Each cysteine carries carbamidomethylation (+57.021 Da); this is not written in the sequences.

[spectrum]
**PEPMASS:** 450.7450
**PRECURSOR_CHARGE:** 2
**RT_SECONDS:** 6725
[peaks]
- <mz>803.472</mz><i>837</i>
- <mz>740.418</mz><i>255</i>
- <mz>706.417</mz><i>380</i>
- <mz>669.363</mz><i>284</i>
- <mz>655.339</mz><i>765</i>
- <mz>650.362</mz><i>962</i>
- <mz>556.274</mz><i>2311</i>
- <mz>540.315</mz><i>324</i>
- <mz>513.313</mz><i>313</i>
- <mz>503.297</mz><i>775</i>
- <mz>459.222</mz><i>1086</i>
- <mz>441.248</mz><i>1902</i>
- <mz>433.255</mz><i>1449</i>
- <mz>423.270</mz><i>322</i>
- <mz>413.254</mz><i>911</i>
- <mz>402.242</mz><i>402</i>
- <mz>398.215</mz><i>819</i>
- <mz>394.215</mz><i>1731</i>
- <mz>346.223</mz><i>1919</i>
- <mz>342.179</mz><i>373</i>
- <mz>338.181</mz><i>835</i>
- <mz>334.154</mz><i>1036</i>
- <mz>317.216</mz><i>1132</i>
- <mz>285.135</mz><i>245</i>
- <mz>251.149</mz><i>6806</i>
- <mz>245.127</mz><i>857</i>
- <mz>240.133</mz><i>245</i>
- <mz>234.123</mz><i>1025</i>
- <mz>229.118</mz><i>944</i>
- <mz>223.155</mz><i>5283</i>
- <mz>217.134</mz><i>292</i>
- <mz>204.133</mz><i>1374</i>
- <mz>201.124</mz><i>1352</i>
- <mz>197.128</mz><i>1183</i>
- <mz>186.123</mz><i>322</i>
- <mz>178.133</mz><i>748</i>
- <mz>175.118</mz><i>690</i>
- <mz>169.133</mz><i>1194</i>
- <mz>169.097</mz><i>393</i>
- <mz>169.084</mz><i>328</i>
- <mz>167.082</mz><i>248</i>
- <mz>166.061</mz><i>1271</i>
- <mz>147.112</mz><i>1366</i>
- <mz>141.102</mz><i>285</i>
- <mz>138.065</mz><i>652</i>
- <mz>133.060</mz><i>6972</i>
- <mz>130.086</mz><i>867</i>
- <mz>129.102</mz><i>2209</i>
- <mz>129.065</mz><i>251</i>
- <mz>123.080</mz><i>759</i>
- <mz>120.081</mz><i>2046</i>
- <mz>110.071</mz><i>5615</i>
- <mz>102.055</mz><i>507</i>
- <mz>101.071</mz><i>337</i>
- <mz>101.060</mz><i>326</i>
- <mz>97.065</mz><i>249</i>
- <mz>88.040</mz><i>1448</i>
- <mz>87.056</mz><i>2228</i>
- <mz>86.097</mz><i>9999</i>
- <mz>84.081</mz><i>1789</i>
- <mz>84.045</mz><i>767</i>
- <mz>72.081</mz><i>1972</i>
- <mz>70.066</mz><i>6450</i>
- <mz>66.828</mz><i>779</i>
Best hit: VPPFVDLN
Conf.: highly likely
Runners-up: none
PTMs: none
Elemental formula: C43H65N9O12
Calculated monoisotopic mass: 899.4753 Da
Intensity explained: 45%
Protein's organism: Mus musculus
Measured neutral mass: 899.475 Da
Order not fixed by the main ion series: V1-P2, P3-F4
What each peak is:
| m/z | ion |
|---|---|
| 70.066 | P immonium |
| 72.081 | V immonium |
| 86.097 | L/I immonium |
| 87.056 | N immonium |
| 88.040 | D immonium |
| 120.081 | F immonium |
| 133.060 | y(1)+ |
| 169.133 | a(2)+ |
| 197.128 | b(2)+ |
| 229.118 | y(2)-NH3+ |
| 342.179 | internal PPF |
| 413.254 | a(4)+ |
| 441.248 | b(4)+ |
| 459.222 | internal PFVD |
| 540.315 | b(5)+ |
| 556.274 | internal PPFVD |
| 655.339 | b(6)+ |

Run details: The analysed material came from Mus musculus. Sample conditions: strain: Pkd1 flox/flox; Pax8rtTA; TetOCre; material: primary kidney cell culture; extract: anti-Anks3 immunoprecipitate, 75 kDa gel band. The proteins had been digested by trypsin. Acquisition instrument: Q Exactive Plus.